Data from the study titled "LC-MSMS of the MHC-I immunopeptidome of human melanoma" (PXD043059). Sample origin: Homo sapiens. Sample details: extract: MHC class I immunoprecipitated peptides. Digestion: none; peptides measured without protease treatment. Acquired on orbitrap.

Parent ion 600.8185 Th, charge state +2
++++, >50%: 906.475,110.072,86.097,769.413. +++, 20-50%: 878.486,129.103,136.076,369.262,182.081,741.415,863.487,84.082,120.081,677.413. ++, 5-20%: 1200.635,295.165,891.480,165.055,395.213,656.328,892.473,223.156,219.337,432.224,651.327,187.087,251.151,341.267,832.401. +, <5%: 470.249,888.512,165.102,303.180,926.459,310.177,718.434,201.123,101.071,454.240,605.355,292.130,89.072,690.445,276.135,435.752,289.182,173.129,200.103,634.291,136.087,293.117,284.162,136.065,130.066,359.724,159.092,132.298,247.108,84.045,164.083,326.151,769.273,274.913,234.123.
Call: AQNRWLHIY (prob. 99%)
Share of listed intensity explained: 58%
Protein's organism: Homo sapiens
Annotation: 84.05 -> immonium Q-NH3, 86.10 -> immonium L/I, 101.07 -> immonium Q, 110.07 -> immonium H, 136.08 -> immonium Y, 159.09 -> immonium W, 182.08 -> y1, 200.10 -> b2, 223.16 -> int. LH-CO, 251.15 -> int. LH, 295.17 -> y2, 432.22 -> y3, 470.25 -> b4, 656.33 -> b5, 741.42 -> a6, 769.41 -> b6, 906.48 -> b7, 1200.64 -> prec